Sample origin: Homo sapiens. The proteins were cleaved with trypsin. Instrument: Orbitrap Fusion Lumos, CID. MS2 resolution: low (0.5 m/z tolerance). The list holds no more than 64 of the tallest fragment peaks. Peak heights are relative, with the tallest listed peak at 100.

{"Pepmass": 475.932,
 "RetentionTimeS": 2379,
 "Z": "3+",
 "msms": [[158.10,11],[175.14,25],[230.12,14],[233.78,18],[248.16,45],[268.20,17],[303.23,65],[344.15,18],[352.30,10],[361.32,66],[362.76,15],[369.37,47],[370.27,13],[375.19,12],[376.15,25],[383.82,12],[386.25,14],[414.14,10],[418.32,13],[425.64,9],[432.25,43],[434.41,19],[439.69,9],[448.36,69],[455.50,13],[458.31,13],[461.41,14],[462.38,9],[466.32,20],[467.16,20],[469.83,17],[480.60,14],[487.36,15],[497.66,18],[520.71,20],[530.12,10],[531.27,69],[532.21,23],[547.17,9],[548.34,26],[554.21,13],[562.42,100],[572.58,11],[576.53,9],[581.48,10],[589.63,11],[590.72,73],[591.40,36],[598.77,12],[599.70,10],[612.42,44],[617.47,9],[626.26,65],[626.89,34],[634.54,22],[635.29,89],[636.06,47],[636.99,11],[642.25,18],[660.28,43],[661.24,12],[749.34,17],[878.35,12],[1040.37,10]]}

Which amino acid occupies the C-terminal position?
Arginine, written R.

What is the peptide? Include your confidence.
#1 (tmt)-RPPWEVEGAR	almost certain, 99%

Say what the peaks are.
175.14 -> y1, 303.23 -> y3, 432.25 -> y4, 531.27 -> y5, 660.28 -> y6, 520.71 -> y9 2+, 386.25 -> b1, 383.82 -> b4 2+, 448.36 -> b5 2+, 590.72 -> b8 2+, 626.26 -> b9 2+, 158.10 -> y1-NH3, 466.32 -> b2-NH3, 617.47 -> b9-H2O 2+, 562.42 -> b7 2+ or b3-H2O, 532.21 -> y5 13C, 661.24 -> y6 13C